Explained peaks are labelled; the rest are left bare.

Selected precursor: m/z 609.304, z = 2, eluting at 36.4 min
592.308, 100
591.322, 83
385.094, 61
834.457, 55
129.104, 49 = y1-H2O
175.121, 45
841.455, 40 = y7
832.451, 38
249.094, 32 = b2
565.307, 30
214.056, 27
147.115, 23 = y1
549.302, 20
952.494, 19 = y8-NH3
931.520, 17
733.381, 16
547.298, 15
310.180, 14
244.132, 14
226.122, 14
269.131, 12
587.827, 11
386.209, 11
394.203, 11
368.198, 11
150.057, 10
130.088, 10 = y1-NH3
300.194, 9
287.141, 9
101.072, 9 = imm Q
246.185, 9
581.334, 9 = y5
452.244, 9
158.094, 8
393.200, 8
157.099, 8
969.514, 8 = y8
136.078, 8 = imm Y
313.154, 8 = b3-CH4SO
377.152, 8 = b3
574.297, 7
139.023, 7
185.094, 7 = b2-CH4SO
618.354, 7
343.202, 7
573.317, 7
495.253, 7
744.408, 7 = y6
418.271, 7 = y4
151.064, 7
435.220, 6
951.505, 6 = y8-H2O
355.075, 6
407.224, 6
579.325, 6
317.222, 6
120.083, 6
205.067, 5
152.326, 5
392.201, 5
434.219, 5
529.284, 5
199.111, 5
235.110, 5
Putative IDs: {"TM[Oxidation]QPYYGTLK": "confident"}
Molecular formula: C55H84N12O17S
Theoretical neutral mass: 1216.5798 Da
Share of listed intensity explained: 24%
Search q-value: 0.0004
Measured neutral mass: 1216.593 Da
Residues the ladder does not order: T1-M2, G7-L9

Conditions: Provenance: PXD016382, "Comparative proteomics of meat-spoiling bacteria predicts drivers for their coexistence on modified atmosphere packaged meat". Sample details: material: bacterial cells; medium: meat simulation medium; time: exponential growth phase. Proteolysis: trypsin. MS instrument: Q Exactive HF-X | fragmentation: HCD.